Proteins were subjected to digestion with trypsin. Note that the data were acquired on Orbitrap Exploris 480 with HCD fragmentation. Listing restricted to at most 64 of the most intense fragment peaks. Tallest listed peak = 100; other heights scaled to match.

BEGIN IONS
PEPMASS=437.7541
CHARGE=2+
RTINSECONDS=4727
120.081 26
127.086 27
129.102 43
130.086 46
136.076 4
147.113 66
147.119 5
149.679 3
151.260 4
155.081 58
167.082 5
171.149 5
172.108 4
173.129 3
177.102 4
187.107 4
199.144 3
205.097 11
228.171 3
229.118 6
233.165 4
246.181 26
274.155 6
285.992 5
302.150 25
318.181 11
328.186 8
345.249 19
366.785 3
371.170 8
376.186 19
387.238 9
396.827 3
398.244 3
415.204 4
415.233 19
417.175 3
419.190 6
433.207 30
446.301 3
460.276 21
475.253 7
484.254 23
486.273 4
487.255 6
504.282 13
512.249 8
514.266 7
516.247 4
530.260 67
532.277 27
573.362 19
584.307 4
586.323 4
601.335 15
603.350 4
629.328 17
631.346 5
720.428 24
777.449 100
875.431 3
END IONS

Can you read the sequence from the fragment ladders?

Precursor m/z 437.7541, charge 2+, neutral mass 873.494 Da.

Starting from water plus a proton (19.018), the y series reads from the C-terminus:
y1 147.113: +128.095 = K
y2 246.181: +99.068 = V
y3 345.249: +99.068 = V
y4 460.276: +115.027 = D
y5 573.362: +113.086 = L/I
y6 720.428: +147.066 = F
y7 777.449: +57.021 = G
Whole peptide (MH+) minus the last y ion: 97.05 = P

Series: b; read from: N-terminus; start: a proton (1.007):
b2 155.081: +154.074 = perhaps G + P (order unknown)
b3 302.150: +147.069 = F
b4 415.233: +113.083 = L/I
b5 530.260: +115.027 = D
b6 629.328: +99.068 = V
The last b ion falls 227.16 short of MH+ minus water, which corresponds to perhaps K + V (order unknown)

The matching peptide is PGFLDVVK; 873.496 Da is its calculated mass. The mass differences alone cannot distinguish L from I.

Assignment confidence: 99%
Annotated peaks: y7 = 777.449 | b5 = 530.260 | y1 = 147.113 | b2 = 155.081 | y1-NH3 = 130.086 | y1-H2O = 129.102 | internal GFLD = 433.207 | a2 = 127.086 | immonium F = 120.081 | y2 = 246.181 | b3 = 302.150 | y6 = 720.428 | y4 = 460.276 | b4 = 415.233 | y3 = 345.249 | y5 = 573.362 | internal FLD = 376.186 | b6 = 629.328 | a6 = 601.335 | internal GF = 205.097 | internal GFL = 318.181 | a4 = 387.238 | b5-H2O = 512.249 | internal LDV = 328.186 | internal FLDV = 475.253 | internal LD = 229.118 | a3 = 274.155 | internal VV-CO = 171.149 | internal GF-CO = 177.102 | internal VV = 199.144 | y2-H2O = 228.171